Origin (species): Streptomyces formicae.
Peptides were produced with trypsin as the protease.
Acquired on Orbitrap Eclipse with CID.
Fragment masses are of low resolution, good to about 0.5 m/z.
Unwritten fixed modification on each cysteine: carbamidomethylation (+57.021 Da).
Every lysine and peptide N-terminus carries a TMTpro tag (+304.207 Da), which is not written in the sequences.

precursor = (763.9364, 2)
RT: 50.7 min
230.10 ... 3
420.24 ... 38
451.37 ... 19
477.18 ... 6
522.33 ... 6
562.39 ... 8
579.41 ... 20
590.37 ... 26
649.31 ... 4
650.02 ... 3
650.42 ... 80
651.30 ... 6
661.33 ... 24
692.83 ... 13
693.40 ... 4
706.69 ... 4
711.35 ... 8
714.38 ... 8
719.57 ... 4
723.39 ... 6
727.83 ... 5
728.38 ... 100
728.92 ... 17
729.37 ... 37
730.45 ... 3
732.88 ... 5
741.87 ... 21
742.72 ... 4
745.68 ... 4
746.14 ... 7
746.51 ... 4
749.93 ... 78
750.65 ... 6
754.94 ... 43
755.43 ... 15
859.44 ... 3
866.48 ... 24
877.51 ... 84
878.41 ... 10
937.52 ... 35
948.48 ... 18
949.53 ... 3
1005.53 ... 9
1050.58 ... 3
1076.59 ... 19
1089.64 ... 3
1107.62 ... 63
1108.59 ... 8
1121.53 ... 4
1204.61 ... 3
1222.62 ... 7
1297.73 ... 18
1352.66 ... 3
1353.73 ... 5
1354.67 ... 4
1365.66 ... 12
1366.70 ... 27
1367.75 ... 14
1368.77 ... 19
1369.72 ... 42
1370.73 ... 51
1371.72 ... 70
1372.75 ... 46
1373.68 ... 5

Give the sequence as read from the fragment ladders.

The neutral mass calculated from the precursor m/z 763.9364 and charge 2+ is 1525.858 Da.

Here is the y series, read from the C-terminus and starting from water plus a proton (19.018):
y1 451.37: +432.35 = K(+304.21)
y2 522.33: +70.96 = A
y3 579.41: +57.08 = G
y4 650.42: +71.01 = A
y6 866.48: +216.06 = maybe D + T, or E + S; order not shown
y7 937.52: +71.04 = A
y8 1050.58: +113.06 = L/I
y9 1107.62: +57.04 = G
Final y -> MH+: 419.25 = D with the terminal +304.21

The b-ion series, read from the N-terminus, with a start of 1.007 (one proton):
b1 420.24: +419.23 = D with the terminal +304.21
b2 477.18: +56.94 = G
b3 590.37: +113.19 = L/I
b4 661.33: +70.96 = A
b6 877.51: +216.18 = maybe D + T, or E + S; order not shown
b7 948.48: +70.97 = A
b8 1005.53: +57.05 = G
b9 1076.59: +71.06 = A
Between the last b ion and the whole peptide (MH+ - H2O): 432.26 = K(+304.21)

Result: DGLA[gap 216.18]AGAK, incomplete where a mass is shown. Mass does not tell L from I, so L stands for either.

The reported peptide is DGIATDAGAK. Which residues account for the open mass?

216.18: TD, 216.075 by calculation
The whole peptide comes to 1525.860 Da, against 1525.858 measured.

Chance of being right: 99%
Fragment assignments:
ion	m/z
b6	877.51
y4	650.42
y9	1107.62
parent-H2O++	754.94
b1	420.24
y7	937.52
b3	590.37
b4	661.33
y6	866.48
y3	579.41
b9	1076.59
y1	451.37
b7	948.48
b6 M+1	878.41
b8	1005.53
y9 M+1	1108.59
b2	477.18
y4 M+1	651.30
y2	522.33
y9-H2O	1089.64
y8	1050.58
b7 M+1	949.53
b6-H2O	859.44